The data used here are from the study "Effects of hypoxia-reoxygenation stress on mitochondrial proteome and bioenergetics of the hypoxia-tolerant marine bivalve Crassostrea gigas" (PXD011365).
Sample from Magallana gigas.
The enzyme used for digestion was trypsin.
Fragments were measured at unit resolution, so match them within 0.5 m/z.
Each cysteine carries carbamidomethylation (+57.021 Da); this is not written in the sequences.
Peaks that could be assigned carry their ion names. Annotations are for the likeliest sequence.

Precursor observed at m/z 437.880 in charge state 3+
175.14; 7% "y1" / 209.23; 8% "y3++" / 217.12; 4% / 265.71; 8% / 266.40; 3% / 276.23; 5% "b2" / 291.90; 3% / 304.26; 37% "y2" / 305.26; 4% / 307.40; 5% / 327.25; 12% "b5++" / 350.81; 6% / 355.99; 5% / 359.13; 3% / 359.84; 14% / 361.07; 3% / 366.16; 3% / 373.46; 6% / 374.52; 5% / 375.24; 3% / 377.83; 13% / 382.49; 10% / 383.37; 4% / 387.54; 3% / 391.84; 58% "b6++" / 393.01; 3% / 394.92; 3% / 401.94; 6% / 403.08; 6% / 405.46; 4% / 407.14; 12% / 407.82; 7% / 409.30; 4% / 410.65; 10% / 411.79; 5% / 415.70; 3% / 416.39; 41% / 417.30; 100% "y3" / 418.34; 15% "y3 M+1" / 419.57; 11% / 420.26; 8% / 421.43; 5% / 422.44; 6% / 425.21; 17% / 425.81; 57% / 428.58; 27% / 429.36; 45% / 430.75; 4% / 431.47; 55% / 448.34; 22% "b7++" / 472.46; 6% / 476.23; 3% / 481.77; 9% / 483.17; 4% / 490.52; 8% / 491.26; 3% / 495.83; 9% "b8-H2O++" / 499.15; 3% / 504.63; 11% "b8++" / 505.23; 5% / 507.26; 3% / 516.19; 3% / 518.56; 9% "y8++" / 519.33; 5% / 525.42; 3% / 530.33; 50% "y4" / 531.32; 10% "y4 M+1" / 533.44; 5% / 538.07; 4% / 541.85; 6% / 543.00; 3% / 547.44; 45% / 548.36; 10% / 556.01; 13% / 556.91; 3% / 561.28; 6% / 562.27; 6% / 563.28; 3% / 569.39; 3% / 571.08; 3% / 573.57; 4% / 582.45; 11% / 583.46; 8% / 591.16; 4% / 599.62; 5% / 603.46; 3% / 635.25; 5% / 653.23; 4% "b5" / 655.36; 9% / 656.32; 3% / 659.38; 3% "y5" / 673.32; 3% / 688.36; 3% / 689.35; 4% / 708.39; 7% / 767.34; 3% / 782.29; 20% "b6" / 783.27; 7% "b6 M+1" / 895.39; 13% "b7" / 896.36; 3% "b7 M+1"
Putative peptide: FKDM[Oxidation]DELIER
Confidence: 0.99
Modifications: oxidation on M4; Formula: C56H90N14O20S; Explained intensity: 37%; Bond coverage: 6 of 9; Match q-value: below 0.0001; Observed mass: 1310.618 Da; Order not shown by the fragments: F1-K2, D3-D5